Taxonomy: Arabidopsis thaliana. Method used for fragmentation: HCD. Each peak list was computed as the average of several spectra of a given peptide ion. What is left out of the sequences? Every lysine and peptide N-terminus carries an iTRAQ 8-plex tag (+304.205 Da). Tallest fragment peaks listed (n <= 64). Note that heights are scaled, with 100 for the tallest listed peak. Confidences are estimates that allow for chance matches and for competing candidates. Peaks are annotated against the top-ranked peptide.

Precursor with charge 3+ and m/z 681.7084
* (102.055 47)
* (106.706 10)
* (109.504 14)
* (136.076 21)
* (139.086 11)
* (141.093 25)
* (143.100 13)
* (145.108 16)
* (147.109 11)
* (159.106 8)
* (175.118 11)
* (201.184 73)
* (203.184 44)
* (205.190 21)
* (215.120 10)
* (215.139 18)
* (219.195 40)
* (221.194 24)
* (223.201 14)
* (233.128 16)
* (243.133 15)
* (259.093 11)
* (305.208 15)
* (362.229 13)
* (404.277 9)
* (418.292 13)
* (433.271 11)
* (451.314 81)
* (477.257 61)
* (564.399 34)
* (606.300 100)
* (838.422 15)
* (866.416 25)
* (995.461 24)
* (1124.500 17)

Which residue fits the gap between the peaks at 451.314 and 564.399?
Measured gap 113.085 versus residue mass 113.084: a match to leucine or isoleucine (L/I).

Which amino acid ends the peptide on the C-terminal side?
K = lysine.

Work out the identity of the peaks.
{"451.314": "y1", "564.399": "y2", "362.229": "b1", "477.257": "b2", "606.300": "b3", "866.416": "b5", "995.461": "b6", "1124.500": "b7", "838.422": "a5", "215.139": "int. EL-CO", "243.133": "int. EL", "259.093": "int. EE", "102.055": "imm(E)", "136.076": "imm(Y)", "305.208": "whole tag"}

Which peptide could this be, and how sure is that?
* GDEPYEELEILK (prob. 99%)

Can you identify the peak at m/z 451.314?
The peak at m/z 451.314 is y1: the last residue (K), charge 1+.

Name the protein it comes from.
4-hydroxy-3-methylbut-2-en-1-yl diphosphate synthase (ferredoxin), chloroplastic (ISPG, F4K0E8), residues 523 to 534.